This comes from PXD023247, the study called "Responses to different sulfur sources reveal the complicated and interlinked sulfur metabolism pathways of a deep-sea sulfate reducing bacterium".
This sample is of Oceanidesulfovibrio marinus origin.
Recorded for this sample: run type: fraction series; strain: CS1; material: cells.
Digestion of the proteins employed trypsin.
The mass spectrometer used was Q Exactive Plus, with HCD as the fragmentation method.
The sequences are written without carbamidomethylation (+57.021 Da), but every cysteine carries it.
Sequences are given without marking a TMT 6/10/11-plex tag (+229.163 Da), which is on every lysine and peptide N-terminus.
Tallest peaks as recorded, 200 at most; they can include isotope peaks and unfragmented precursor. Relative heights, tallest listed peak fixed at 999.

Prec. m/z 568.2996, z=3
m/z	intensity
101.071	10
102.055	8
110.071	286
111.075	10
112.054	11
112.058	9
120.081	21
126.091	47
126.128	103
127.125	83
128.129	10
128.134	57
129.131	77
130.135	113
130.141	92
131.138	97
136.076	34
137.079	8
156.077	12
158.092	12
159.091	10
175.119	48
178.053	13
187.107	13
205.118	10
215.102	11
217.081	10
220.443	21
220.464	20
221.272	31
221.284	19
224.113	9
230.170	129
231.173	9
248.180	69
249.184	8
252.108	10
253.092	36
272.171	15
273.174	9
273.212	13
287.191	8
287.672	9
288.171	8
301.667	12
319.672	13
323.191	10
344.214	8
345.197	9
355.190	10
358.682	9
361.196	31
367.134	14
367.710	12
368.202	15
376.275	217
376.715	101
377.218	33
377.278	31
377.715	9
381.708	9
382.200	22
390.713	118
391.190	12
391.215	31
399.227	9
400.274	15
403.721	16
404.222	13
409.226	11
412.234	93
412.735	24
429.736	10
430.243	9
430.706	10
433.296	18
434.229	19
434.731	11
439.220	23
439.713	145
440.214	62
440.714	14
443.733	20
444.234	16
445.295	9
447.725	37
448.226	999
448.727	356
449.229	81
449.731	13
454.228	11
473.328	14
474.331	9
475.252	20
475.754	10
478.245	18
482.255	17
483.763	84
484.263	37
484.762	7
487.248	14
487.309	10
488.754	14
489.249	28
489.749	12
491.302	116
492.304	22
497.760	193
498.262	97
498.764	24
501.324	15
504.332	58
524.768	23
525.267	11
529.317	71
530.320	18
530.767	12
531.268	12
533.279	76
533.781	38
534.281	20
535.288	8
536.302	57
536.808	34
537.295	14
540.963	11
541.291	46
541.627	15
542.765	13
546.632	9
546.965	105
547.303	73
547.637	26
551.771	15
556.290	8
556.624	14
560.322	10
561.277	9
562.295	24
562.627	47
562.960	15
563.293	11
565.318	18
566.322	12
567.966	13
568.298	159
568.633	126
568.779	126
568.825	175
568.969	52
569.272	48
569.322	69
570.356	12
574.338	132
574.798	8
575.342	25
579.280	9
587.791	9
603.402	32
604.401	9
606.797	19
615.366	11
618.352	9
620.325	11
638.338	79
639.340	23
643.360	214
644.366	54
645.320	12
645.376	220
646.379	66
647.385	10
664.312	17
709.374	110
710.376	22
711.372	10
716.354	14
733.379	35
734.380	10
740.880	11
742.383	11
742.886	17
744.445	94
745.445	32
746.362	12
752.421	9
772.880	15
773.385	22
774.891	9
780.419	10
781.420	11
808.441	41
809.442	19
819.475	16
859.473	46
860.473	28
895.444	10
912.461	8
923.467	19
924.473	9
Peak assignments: {"376.275": "y1 +K", "491.302": "y2 +D", "638.338": "y3 +M[+15.9949]", "319.672": "y3^2", "709.374": "y4 +A", "355.190": "y4^2", "808.441": "y5 +V", "923.467": "y6 +D", "530.767": "y7^2 +H", "587.791": "y8^2 +N", "287.191": "b1 +G", "400.274": "b2 +L", "529.317": "b3 +E", "643.360": "b4 +N", "780.419": "b5 +H", "390.713": "b5^2", "895.444": "b6 +D", "448.226": "b6^2", "497.760": "b7^2 +V", "533.279": "b8^2 +A", "606.797": "b9^2 +M[+15.9949]", "664.312": "b10^2 +D", "574.338": "y3-CH4SO", "620.325": "y3-H2O", "287.672": "y3-CH4SO^2", "645.376": "y4-CH4SO", "323.191": "y4-CH4SO^2", "744.445": "y5-CH4SO", "859.473": "y6-CH4SO", "579.280": "y8-NH3^2", "381.708": "b5-H2O^2", "382.200": "b5-NH3^2", "439.220": "b6-H2O^2", "439.713": "b6-NH3^2", "488.754": "b7-H2O^2", "489.249": "b7-NH3^2", "524.768": "b8-NH3^2", "501.324": "a3", "615.366": "a4", "752.421": "a5", "546.965": "parent-CH4SO^3", "562.295": "parent-H2O^3", "562.627": "parent-NH3^3", "568.298": "parent^3", "187.107": "DV-CO internal", "215.102": "DV internal", "224.113": "NH-CO internal", "252.108": "NH internal", "253.092": "HD internal", "367.134": "NHD internal", "102.055": "Imm-E", "110.071": "Imm-H", "230.170": "tag ion", "126.128": "reporter ion", "127.125": "reporter ion", "128.129": "reporter ion", "128.134": "reporter ion", "129.131": "reporter ion", "130.135": "reporter ion", "130.141": "reporter ion", "131.138": "reporter ion", "111.075": "Imm-H isotope", "231.173": "tag ion isotope", "377.278": "y1 isotope", "391.215": "b5^2 isotope", "440.214": "b6-NH3^2 isotope", "440.714": "b6-NH3^2 2nd isotope", "448.727": "b6^2 isotope", "449.229": "b6^2 2nd isotope", "449.731": "b6^2 3rd isotope", "489.749": "b7-NH3^2 isotope", "492.304": "y2 isotope", "498.262": "b7^2 isotope", "498.764": "b7^2 2nd isotope", "525.267": "b8-NH3^2 isotope", "530.320": "b3 isotope", "531.268": "y7^2 isotope", "533.781": "b8^2 isotope", "534.281": "b8^2 2nd isotope", "547.303": "parent-CH4SO^3 isotope", "547.637": "parent-CH4SO^3 2nd isotope", "562.960": "parent-NH3^3 isotope", "563.293": "parent-NH3^3 2nd isotope", "568.633": "parent^3 isotope", "568.969": "parent^3 2nd isotope", "575.342": "y3-CH4SO isotope", "639.340": "y3 isotope", "644.366": "b4 isotope", "646.379": "y4-CH4SO isotope", "647.385": "y4-CH4SO 2nd isotope", "710.376": "y4 isotope", "745.445": "y5-CH4SO isotope", "809.442": "y5 isotope", "860.473": "y6-CH4SO isotope", "924.473": "y6 isotope"}
Match: GLENHDVAM[+15.9949]DK
ID confidence: very strong
Precursor mass error: +0.5 ppm
Matched intensity: 72%
Bond coverage: 10 of 10
Precursor neutral mass: 1701.877 Da